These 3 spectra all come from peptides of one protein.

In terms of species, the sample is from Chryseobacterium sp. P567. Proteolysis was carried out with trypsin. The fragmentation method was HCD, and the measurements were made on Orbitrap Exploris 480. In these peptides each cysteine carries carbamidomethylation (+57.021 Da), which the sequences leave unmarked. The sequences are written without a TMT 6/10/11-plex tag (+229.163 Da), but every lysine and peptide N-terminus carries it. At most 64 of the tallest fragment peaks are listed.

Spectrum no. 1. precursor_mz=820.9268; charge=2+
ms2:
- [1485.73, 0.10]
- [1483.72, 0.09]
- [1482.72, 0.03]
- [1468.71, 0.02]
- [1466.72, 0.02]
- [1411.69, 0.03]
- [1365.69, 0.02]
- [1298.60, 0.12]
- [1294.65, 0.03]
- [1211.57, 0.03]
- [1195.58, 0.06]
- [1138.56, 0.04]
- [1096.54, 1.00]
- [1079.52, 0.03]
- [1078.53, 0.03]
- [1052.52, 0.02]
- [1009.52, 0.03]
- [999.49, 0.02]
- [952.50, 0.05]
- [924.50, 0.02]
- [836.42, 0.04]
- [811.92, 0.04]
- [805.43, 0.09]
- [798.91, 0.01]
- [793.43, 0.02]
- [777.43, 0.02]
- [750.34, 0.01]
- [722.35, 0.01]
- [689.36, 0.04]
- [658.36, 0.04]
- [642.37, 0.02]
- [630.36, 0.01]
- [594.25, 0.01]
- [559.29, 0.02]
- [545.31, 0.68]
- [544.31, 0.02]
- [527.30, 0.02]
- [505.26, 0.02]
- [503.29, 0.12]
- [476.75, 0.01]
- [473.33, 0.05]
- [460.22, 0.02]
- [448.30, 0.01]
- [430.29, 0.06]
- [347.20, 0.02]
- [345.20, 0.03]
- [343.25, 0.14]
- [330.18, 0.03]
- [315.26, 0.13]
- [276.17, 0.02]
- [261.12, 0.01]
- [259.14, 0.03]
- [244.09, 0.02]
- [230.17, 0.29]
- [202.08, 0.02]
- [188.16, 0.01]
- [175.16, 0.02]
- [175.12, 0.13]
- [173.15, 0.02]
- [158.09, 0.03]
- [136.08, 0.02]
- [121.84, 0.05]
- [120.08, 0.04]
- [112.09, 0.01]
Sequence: ISDPYFGEGVATR - almost certain
Assignments: imm(R-NH3) at 112.09, imm(F) at 120.08, imm(Y) at 136.08, y1-NH3 at 158.09, y1 at 175.12, cleaved tag at 230.17, internal-GEG at 244.09, y2-NH3 at 259.14, internal-PY at 261.12, y2 at 276.17, a1 at 315.26, y3-NH3 at 330.18, b1 at 343.25, y3 at 347.20, b2 at 430.29, y5 at 503.29, b3-H2O at 527.30, b3 at 545.31, internal-PYFGE at 594.25, b4 at 642.37, y7 at 689.36, a5 at 777.43, b5 at 805.43, parent-H2O++ at 811.92, y8 at 836.42, a6 at 924.50, b6 at 952.50, y9 at 999.49, b7 at 1009.52, y10-H2O at 1078.53, y10-NH3 at 1079.52, y10 at 1096.54, b8 at 1138.56, b9 at 1195.58, y11 at 1211.57, b10 at 1294.65, y12 at 1298.60, b11 at 1365.69

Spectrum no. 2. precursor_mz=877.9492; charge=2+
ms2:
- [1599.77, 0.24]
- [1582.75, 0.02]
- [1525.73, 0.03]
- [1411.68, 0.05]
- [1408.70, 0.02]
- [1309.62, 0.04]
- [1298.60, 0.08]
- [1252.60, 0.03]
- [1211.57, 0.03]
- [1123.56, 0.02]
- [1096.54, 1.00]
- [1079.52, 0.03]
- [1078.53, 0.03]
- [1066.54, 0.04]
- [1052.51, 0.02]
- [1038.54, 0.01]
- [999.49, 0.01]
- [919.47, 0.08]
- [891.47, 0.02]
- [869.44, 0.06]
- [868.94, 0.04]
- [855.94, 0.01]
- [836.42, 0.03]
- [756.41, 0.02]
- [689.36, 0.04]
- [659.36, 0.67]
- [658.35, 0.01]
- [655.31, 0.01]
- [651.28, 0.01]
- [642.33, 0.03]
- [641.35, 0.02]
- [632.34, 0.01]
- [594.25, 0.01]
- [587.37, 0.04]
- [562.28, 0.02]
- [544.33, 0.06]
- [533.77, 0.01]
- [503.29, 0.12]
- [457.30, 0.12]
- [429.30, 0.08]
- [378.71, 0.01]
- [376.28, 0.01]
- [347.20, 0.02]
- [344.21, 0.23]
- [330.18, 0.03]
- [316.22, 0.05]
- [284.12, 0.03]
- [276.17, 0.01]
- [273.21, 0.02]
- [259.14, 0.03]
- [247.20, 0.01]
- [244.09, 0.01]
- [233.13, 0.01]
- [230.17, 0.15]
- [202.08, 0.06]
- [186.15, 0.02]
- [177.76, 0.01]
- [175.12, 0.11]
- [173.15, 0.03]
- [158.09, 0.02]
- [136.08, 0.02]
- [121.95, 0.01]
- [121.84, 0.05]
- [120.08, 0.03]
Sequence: NISDPYFGEGVATR - almost certain
Assignments: imm(F) at 120.08, imm(Y) at 136.08, y1-NH3 at 158.09, y1 at 175.12, cleaved tag at 230.17, internal-GEG at 244.09, y2-NH3 at 259.14, y2 at 276.17, a1 at 316.22, y3-NH3 at 330.18, b1 at 344.21, y3 at 347.20, a2 at 429.30, b2 at 457.30, y5 at 503.29, b3 at 544.33, internal-PYFGE at 594.25, y6 at 632.34, b4-H2O at 641.35, b4-NH3 at 642.33, internal-PYFGEG at 651.28, b4 at 659.36, y7 at 689.36, b5 at 756.41, y8 at 836.42, parent-H2O++ at 868.94, parent-NH3++ at 869.44, a6 at 891.47, b6 at 919.47, y9 at 999.49, a7 at 1038.54, b7 at 1066.54, y10-H2O at 1078.53, y10-NH3 at 1079.52, y10 at 1096.54, b8 at 1123.56, y11 at 1211.57, b9 at 1252.60, y12 at 1298.60, b10 at 1309.62, b11 at 1408.70, y13 at 1411.68

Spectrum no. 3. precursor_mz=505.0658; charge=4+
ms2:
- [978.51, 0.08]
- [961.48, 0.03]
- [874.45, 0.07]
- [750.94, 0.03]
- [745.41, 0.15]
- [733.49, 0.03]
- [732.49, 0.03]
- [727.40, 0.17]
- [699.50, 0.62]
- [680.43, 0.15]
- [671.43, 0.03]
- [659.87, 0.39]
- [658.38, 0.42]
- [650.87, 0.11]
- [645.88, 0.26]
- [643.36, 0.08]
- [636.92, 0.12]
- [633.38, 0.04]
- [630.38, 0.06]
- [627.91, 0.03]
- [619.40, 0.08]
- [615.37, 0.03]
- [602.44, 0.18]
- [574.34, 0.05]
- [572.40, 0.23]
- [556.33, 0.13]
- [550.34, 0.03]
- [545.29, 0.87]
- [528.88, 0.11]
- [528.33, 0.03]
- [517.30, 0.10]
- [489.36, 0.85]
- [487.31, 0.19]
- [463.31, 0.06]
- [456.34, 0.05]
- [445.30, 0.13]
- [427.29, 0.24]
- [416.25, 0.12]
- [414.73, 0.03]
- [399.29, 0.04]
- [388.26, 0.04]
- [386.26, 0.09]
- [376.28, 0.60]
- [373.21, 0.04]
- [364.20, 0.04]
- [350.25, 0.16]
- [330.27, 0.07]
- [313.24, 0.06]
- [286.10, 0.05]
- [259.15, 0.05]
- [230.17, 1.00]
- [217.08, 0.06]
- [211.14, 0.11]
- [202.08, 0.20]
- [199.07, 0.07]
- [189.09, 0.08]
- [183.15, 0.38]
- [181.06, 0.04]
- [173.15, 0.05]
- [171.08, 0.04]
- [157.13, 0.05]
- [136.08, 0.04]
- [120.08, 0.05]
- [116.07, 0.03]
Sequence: WELSESKPILK - highly likely
Assignments: internal-PI-CO at 183.15, internal-SE-CO at 189.09, internal-SE-H2O at 199.07, internal-PI at 211.14, internal-SE at 217.08, cleaved tag at 230.17, y4++ at 350.25, y1 at 376.28, a1 at 388.26, b1 at 416.25, internal-SK-H2O at 427.29, internal-SK at 445.30, y2 at 489.36, a2 at 517.30, y5++ at 528.88, b2 at 545.29, internal-ESK-H2O at 556.33, y6++ at 572.40, internal-ESK at 574.34, y3 at 602.44, y7-H2O++ at 627.91, a3 at 630.38, y7++ at 636.92, b7-H2O++ at 650.87, b3 at 658.38, b7++ at 659.87, y8-H2O++ at 671.43, y8++ at 680.43, y4 at 699.50, b4-H2O at 727.40, b4 at 745.41, b5 at 874.45, b6 at 961.48

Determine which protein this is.
TetR/AcrR family transcriptional regulator (EU348_21140, A0A411DT59, Chryseobacterium indologenes).

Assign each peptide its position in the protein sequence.
WELSESKPILK (115-125), NISDPYFGEGVATR (141-154), ISDPYFGEGVATR (142-154).

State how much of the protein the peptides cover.
Together they cover 25 out of 210 residues (12%).